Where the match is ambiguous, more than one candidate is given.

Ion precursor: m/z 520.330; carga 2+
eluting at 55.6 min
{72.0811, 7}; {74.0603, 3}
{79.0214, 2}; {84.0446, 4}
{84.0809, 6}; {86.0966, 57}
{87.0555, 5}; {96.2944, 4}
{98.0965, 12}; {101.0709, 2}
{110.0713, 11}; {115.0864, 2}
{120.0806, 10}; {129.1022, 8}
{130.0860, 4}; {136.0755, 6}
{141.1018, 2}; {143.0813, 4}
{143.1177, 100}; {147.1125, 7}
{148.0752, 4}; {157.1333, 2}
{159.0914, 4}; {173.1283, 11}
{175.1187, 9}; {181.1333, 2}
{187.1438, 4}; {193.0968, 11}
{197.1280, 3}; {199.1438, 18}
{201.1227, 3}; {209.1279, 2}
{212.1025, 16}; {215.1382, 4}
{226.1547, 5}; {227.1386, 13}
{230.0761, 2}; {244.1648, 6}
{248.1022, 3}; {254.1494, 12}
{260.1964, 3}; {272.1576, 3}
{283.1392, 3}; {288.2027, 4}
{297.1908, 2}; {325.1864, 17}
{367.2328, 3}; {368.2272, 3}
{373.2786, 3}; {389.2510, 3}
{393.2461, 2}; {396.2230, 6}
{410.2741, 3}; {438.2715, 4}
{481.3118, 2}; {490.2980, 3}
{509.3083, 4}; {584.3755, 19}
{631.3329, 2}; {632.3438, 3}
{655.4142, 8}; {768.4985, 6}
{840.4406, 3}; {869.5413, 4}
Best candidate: [+57.0215]-LTIAPNLLK [0.90]
Calculated monoisotopic mass: 1038.6437 Da; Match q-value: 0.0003; Observed mass: 1038.645 Da; Residues the ladder does not order: none
Explained peaks: {"a(1)+": 143.12, "imm. L/I": 86.10, "y(5)+": 584.38, "int(PNL)": 325.19, "int(PN)": 212.10, "b(2)-H2O+": 254.15, "y(6)+": 655.41, "y(1)-H2O+": 129.10, "y(1)+": 147.11, "y(7)+": 768.50, "int(IAPN)": 396.22, "imm. K-NH3": 84.08, "y(4)++": 244.16, "imm. N": 87.06, "b(4)-H2O+": 438.27, "int(TI-CO)": 187.14, "y(1)-NH3+": 130.09, "y(8)+": 869.54, "int(TI)": 215.14, "int(APN)": 283.14, "b(2)+": 272.16, "y(2)+": 260.20, "int(TI-H2O)": 197.13, "b(3)-H2O+": 367.23, "imm. T": 74.06, "y(3)+": 373.28}

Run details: Sampled organism(s): Escherichia coli. Protein cleavage by trypsin. Recorded with HCD fragmentation (instrument: Q Exactive).